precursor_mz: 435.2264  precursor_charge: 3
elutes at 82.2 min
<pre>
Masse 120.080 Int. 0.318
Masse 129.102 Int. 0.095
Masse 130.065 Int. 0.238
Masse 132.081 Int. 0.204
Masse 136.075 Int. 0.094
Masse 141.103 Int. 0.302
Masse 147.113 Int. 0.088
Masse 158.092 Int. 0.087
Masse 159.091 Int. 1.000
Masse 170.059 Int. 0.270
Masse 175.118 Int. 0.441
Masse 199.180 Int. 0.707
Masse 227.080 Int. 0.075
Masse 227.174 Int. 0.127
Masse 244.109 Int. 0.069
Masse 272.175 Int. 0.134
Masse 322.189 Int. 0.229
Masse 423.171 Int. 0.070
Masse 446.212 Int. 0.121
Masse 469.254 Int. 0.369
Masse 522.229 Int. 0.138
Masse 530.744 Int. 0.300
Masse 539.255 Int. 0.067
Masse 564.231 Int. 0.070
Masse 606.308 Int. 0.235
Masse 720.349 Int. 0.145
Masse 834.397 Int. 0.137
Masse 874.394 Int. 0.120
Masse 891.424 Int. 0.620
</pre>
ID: ILWGNNHFFR - 99%
Molecular formula: C63H86N18O13; Intensity explained: 74%; Bond coverage: 8 of 9; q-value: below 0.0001; Precursor neutral mass: 1302.657 Da
Identified fragments: 175.118 = y1, 322.189 = y2, 469.254 = y3, 606.308 = y4, 720.349 = y5, 834.397 = y6, 891.424 = y7, 446.212 = y7²⁺, 539.255 = y8²⁺, 227.174 = b2, 158.092 = y1-NH3, 874.394 = y7-NH3, 530.744 = y8-NH3²⁺, 199.180 = a2, 423.171 = int(GNNH), 120.080 = imm. F, 159.091 = imm. W

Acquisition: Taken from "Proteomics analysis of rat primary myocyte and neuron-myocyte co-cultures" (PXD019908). Organism: Rattus norvegicus. The proteins had been digested by trypsin. Source instrument: Q Exactive.